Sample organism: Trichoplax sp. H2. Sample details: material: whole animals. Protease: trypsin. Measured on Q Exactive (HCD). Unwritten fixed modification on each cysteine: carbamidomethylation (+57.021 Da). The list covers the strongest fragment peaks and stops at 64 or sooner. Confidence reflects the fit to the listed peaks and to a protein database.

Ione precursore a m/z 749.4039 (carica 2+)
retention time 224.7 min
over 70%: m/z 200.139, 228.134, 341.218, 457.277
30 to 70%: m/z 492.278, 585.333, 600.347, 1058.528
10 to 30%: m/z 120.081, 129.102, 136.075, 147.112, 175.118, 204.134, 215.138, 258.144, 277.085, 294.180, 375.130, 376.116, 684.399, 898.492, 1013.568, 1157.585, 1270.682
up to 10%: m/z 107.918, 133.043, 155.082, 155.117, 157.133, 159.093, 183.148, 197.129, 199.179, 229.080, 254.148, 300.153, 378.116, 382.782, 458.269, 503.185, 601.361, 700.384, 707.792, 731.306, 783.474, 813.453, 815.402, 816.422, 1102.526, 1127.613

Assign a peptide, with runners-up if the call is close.
#1 NILVCDVVGAPGVGK (90%)

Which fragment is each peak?
y1 (147.11), y2 (204.13), y5 (457.28), y7 (585.33), y8 (684.40), y9 (783.47), y10 (898.49), y11 (1058.53), y12 (1157.59), y13 (1270.68), b2 (228.13), b3 (341.22), y1-H2O (129.10), a2 (200.14), PG internal (155.08), PGV internal (254.15), VCD internal (375.13), imm(C(cam)) (133.04)

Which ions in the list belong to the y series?
y1, y2, y5, y7, y8, y9, y10, y11, y12 and y13.

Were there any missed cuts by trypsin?
Missed cleavages: none.